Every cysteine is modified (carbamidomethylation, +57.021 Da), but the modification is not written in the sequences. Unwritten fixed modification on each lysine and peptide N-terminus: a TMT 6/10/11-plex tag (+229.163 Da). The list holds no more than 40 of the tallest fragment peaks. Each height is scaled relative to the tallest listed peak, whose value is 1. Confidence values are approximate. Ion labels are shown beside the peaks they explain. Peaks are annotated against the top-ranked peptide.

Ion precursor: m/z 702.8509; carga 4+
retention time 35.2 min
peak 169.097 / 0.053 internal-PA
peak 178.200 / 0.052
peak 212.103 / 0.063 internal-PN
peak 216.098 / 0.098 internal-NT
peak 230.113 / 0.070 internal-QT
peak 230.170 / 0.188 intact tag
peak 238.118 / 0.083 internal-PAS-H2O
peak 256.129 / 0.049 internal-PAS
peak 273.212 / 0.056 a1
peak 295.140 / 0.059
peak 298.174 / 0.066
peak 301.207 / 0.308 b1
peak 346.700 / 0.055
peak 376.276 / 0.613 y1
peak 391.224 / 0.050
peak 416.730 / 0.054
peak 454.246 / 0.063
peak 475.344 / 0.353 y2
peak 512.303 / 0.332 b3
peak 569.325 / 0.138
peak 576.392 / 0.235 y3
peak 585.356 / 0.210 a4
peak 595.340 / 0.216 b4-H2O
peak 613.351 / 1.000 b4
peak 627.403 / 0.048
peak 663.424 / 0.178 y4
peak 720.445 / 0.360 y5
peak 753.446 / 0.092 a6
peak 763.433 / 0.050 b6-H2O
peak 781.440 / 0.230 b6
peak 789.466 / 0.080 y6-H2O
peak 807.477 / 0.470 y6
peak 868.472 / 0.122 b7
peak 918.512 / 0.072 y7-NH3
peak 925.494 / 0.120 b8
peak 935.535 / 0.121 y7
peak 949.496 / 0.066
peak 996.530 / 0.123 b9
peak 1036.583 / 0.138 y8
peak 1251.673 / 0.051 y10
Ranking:
  APNTPASGANGDGSMSQTQSGSTVK | near certain
PTMs: only the fixed ones
Intensity explained: 90%
Backbone bonds with an ion: 16 of 24
Protein match: Protease 1 (P15636)
Protein positions: 287-311
Neutral mass: 2807.374 Da

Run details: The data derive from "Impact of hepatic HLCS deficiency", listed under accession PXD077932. The sample is from Mus musculus. Recorded for this sample: run type: fraction series; material: liver; genotype: Hlcs floxed; time: 24 h fasted; tmt mix: eGFP-injected control and iCre-injected Hlcs liver knockout; fraction: 15. Cleaved with trypsin. Run on Orbitrap Fusion Lumos, fragmented with HCD.